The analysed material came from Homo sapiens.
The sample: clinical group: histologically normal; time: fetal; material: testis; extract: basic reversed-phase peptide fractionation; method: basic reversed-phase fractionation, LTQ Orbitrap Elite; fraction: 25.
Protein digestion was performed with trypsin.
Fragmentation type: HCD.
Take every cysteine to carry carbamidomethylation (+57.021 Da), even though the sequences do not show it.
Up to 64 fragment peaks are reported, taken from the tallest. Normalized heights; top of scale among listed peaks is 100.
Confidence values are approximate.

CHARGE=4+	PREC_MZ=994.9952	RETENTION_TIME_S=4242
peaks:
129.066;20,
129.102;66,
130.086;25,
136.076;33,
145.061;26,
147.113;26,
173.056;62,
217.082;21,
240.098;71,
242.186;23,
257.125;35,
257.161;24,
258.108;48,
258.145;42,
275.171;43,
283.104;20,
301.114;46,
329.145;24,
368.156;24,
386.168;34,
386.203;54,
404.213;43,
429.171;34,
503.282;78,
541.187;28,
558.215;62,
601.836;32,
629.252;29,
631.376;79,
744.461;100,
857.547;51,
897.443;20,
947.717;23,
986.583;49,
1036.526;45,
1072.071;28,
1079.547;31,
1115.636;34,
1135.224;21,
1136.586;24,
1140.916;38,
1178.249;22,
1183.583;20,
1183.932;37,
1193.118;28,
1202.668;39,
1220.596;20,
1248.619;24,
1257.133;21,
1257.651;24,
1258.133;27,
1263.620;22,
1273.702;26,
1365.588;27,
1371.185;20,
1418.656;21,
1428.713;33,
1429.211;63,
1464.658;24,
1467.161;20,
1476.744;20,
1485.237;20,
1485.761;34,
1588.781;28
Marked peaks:
  129.102 y(1)-H2O
  130.086 y(1)-NH3
  145.061 a(1)
  147.113 y(1)
  173.056 b(1)
  217.082 internal SE
  240.098 internal QE-H2O
  242.186 internal LK
  257.125 internal QQ
  257.161 y(2)-H2O
  258.108 internal QE
  258.145 y(2)-NH3
  275.171 y(2)
  283.104 b(2)-H2O
  301.114 b(2)
  329.145 internal QEA
  368.156 internal QQE-H2O
  386.168 internal QQE
  386.203 y(3)-H2O
  404.213 y(3)
  429.171 b(3)
  503.282 y(4)
  541.187 b(4)-NH3
  558.215 b(4)
  601.836 y(10)^2
  629.252 b(5)
  631.376 y(5)
  744.461 y(6)
  857.547 y(7)
  986.583 y(8)
  1115.636 y(9)
  1183.583 y(30)^3
  1193.118 y(20)^2
  1202.668 y(10)
  1248.619 y(21)-NH3^2
  1257.133 y(21)^2
  1273.702 y(11)
  1365.588 b(11)
  1428.713 y(24)^2
  1429.211 y(24)^2+i
  1464.658 b(12)
  1476.744 y(25)-NH3^2
Putative peptide: [Carbamyl]-EQQEAIEHIDEVQNEIDRLNEQASEEILKVEQK (prob. 99%)
PTMs: carbamylation on the N-terminus
Formula: C166H270N48O65
Precursor mass error: +5.5 ppm
Stretches of unproven order: I6-I9, D10-E11, N14-Q22